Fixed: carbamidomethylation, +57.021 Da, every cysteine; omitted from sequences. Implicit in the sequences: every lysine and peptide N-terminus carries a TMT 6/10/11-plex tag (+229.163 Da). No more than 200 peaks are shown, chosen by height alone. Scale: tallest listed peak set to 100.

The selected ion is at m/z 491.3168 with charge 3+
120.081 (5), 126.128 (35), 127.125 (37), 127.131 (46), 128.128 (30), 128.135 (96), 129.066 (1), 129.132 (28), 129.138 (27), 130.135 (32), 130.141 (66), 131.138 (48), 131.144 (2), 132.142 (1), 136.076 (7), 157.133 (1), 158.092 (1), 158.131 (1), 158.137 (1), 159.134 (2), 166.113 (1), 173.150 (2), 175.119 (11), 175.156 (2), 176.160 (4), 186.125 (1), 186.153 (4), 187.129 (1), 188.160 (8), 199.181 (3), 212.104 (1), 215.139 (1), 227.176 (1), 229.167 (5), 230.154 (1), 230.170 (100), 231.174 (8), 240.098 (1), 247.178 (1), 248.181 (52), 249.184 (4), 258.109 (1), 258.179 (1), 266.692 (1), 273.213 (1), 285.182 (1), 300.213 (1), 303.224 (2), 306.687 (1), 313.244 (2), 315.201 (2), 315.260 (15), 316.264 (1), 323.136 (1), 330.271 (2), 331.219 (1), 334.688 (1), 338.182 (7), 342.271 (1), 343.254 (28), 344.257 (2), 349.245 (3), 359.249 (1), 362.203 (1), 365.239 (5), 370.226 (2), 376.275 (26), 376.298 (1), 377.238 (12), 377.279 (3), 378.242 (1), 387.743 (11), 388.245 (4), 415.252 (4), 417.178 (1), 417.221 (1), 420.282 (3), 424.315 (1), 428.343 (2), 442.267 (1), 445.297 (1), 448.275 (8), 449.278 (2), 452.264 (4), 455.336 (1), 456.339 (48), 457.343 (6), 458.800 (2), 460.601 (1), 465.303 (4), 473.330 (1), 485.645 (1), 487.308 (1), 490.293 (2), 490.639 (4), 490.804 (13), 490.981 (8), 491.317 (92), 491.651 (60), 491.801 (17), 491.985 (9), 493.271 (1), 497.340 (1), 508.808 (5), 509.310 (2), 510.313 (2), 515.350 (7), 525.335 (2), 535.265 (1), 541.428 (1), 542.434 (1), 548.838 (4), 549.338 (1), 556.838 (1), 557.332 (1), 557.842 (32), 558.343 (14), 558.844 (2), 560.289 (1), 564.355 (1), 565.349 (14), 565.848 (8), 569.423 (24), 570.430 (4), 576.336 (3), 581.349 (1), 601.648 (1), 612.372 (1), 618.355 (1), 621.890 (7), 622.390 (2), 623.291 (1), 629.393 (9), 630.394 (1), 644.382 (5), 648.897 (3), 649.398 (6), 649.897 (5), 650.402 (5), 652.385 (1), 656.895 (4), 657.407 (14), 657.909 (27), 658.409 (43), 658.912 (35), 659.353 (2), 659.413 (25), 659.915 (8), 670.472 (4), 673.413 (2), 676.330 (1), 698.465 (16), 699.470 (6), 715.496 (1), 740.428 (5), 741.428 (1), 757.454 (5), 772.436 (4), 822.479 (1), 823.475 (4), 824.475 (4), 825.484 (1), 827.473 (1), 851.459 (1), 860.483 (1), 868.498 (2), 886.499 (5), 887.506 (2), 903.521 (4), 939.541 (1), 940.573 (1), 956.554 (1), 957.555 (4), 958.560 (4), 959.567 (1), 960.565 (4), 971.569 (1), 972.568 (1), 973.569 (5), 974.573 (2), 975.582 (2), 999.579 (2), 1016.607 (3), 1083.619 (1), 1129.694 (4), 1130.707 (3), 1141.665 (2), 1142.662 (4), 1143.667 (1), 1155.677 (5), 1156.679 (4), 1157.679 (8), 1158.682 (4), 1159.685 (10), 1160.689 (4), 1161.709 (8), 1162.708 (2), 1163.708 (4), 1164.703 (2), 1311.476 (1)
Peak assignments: 376.275 y1 +K; 266.692 y2^2 +R; 387.743 y4^2 +QN; 903.521 y5 +E; 452.264 y5^2; 1016.607 y6 +I; 508.808 y6^2; 1129.694 y7 +L; 565.349 y7^2; 343.254 b1 +I; 456.339 b2 +L; 569.423 b3 +I; 698.465 b4 +E; 940.573 b6 +QN; 548.838 b7^2 +R; 359.249 y1-NH3; 515.350 y2-NH3; 258.179 y2-NH3^2; 629.393 y3-NH3; 315.201 y3-NH3^2; 757.454 y4-NH3; 886.499 y5-NH3; 999.579 y6-NH3; 556.838 y7-NH3^2; 315.260 a1; 428.343 a2; 541.428 a3; 670.472 a4; 485.645 parent-NH3^3; 491.317 parent^3; 230.170 intact tag; 126.128 reporter ion; 127.125 reporter ion; 127.131 reporter ion; 128.128 reporter ion; 128.135 reporter ion; 129.132 reporter ion; 129.138 reporter ion; 130.135 reporter ion; 130.141 reporter ion; 131.138 reporter ion; 131.144 reporter ion; 132.142 reporter ion isotope; 231.174 intact tag isotope; 316.264 a1 isotope; 344.257 b1 isotope; 377.279 y1 isotope; 388.245 y4^2 isotope; 457.343 b2 isotope; 491.651 parent^3 isotope; 491.985 parent^3 2nd isotope; 509.310 y6^2 isotope; 549.338 b7^2 isotope; 565.848 y7^2 isotope; 570.430 b3 isotope; 630.394 y3-NH3 isotope; 699.470 b4 isotope; 887.506 y5-NH3 isotope; 1130.707 y7 isotope
Call: ILIEQNRK
Est. probability: 99%
Modified residues: only the fixed ones
Molecular formula: C60[13C]8H120N16[15N]2O17
Mass error: -0.2 ppm
Share of listed intensity explained: 61%
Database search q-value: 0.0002
Source protein: Procollagen-lysine,2-oxoglutarate 5-dioxygenase 2 (PLOD2, O00469)
Position in protein: 405-412
Protein's organism: Homo sapiens
Order taken from the database: Q5-N6

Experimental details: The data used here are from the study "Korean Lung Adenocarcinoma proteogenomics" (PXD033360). Species of origin: Homo sapiens. Conditions of this sample: material: lung tissue; clinical group: never-smoker lung adenocarcinoma without EGFR or ALK alteration; extract: tryptic peptides, high-pH reversed-phase fraction, global proteome; fraction: 21. The digesting enzyme was trypsin. Instrument used: Q Exactive. Fragmentation used: HCD.